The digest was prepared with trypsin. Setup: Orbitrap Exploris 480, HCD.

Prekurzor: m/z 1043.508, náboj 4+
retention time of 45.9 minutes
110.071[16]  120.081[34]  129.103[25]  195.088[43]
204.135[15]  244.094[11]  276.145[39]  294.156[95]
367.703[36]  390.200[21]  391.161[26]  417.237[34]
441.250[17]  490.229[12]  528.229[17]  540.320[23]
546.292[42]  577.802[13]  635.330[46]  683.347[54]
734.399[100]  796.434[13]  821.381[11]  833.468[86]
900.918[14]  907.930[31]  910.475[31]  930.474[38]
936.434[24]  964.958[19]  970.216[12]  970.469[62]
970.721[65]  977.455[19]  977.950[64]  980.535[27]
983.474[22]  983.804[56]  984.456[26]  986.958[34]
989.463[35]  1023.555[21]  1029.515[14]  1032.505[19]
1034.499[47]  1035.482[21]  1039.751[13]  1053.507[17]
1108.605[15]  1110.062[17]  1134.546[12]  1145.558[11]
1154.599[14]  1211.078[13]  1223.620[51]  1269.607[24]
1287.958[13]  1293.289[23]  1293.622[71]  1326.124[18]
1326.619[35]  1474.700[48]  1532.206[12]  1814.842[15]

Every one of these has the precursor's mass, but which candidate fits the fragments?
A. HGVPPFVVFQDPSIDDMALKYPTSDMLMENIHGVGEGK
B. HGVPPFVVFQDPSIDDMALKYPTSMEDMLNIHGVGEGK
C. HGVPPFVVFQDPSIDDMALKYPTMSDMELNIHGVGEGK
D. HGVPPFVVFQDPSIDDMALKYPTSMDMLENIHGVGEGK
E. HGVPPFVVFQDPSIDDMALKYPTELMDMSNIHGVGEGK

Option B, HGVPPFVVFQDPSIDDMALKYPTSMEDMLNIHGVGEGK.

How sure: 0.99
Matched peaks:
ion	m/z
b7	734.399
b3	294.156
b8	833.468
y35+++ M+1	1293.622
y27+++ M+1	983.804
y7	683.347
b11	1223.620
y27++	1474.700
b6	635.330
b2	195.088
y6	546.292
b3-H2O	276.145
b7++	367.703
y24++ M+1	1326.619
y18++	989.463
b8++	417.237
immonium F	120.081
y9	910.475
y17++	907.930
b9	980.535
int(FQD)	391.161
y1-H2O	129.103
y35+++	1293.289
int(PPFVV)	540.320
y27+++	983.474
y10	1023.555
y4	390.200
y24++	1326.124
y19++	1053.507
y20++	1110.062
int(VPPF)	441.250
int(PSIDD)	528.229
immonium H	110.071
b10	1108.605
y17	1814.842
y2	204.135
y11	1154.599
y8	796.434
y11++	577.802
y22++	1211.078
y28++	1532.206
y35++++	970.216
int(VFQD)	490.229
y21++	1145.558
int(QD)	244.094